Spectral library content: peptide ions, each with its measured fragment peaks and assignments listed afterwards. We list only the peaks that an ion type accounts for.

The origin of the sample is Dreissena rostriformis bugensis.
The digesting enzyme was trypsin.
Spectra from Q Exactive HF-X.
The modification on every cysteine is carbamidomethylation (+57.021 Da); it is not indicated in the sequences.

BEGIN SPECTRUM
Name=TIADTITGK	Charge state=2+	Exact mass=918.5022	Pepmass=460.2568
187.144 100 "a(2)"
705.376 38 "y(7)"
129.102 34 "y(1)-18"
305.183 23 "y(3)"
147.113 21 "y(1)"
215.139 16 "b(2)"
130.086 11 "y(1)-17"
204.134 10 "y(2)"
288.120 9 "ADT internal"
201.124 9 "y(4)-17^2"
519.321 7 "y(5)"
634.341 7 "y(6)"
197.129 6 "b(2)-18"
251.151 5 "y(5)-18^2"
270.110 4 "ADT-18 internal"
186.125 3 "y(2)-18"
418.263 3 "y(4)"
401.206 3 "b(4)"
287.173 3 "y(3)-18"
383.189 3 "b(4)-18"
END SPECTRUM
Estimated probability: 99%